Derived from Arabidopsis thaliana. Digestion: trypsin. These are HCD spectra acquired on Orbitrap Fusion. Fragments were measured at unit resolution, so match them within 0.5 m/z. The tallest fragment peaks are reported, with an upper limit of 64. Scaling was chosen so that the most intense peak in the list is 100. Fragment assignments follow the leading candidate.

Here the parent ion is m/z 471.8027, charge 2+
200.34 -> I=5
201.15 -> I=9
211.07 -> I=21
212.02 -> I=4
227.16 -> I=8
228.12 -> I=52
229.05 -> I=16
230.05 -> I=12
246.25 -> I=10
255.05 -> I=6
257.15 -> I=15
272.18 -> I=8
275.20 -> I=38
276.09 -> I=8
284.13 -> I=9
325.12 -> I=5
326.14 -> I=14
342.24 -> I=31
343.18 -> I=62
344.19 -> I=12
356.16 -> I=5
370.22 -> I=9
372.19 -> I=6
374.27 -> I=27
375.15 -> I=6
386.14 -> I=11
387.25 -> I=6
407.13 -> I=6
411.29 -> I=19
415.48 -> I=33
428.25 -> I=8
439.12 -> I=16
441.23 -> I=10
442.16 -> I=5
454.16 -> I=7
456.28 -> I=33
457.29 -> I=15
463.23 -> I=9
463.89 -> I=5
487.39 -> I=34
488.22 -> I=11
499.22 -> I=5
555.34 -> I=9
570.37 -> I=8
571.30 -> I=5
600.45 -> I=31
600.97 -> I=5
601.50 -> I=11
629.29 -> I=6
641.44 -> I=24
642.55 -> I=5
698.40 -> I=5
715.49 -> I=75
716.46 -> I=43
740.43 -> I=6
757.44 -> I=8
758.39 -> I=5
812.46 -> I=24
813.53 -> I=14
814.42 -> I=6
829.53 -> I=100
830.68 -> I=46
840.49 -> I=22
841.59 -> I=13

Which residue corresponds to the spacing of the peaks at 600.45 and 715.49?
Peak-to-peak difference 115.04; matches aspartate (D), residue mass 115.03.

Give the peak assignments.
m/z 211.07: b2-NH3
m/z 228.12: b2
m/z 257.15: y2-H2O
m/z 275.20: y2
m/z 325.12: b3-H2O
m/z 326.14: b3-NH3
m/z 343.18: b3
m/z 374.27: y3
m/z 375.15: y3 iso1
m/z 415.48: y7²⁺
m/z 428.25: a4
m/z 456.28: b4
m/z 487.39: y4
m/z 488.22: y4 iso1
m/z 600.45: y5
m/z 698.40: y6-NH3
m/z 715.49: y6
m/z 716.46: y6 iso1
m/z 812.46: y7-NH3
m/z 813.53: y7-NH3 iso1
m/z 829.53: y7
m/z 830.68: y7 iso1

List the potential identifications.
#1 LNDLLVKK 99%

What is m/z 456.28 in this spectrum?
You are looking at b4 at m/z 456.28, which corresponds to the first 4 residues (LNDL), charge 1+.